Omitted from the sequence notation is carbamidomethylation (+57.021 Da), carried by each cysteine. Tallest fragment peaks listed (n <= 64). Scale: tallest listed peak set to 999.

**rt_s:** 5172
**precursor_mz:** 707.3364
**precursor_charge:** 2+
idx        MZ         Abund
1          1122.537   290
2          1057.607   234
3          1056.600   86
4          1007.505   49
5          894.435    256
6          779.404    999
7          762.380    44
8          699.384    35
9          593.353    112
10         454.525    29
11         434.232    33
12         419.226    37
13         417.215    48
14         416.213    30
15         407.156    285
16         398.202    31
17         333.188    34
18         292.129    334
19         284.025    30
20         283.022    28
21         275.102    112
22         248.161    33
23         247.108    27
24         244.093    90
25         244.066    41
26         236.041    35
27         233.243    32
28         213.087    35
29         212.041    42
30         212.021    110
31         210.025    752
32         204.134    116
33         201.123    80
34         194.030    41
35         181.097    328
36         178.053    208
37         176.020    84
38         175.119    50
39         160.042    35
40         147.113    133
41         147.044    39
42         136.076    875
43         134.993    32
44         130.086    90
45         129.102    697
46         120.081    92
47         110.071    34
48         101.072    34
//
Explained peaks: {"Imm-Q": 101.072, "Imm-F": 120.081, "Imm-Y": 136.076, "y1": 175.119, "internal-DP": 213.087, "internal-QD": 244.093, "b2-NH3": 275.102, "b2": 292.129, "y3": 333.188, "b3": 407.156, "y4": 434.232, "y7-NH3": 762.380, "y7": 779.404, "y8": 894.435, "y9": 1007.505, "y10": 1122.537}
Plausible peptides:
1. YQDLDPTFTGTR (confidence 0.99)
Mods: none; Theoretical neutral mass: 1412.6572 Da; Residues whose order the peaks leave open: Y1-Q2, P6-F8, G10-T11

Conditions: The sample is from Arabidopsis thaliana. The sample: strain: Col-0; material: flower buds. Proteins were digested with trypsin. The mass spectrometer was Q Exactive.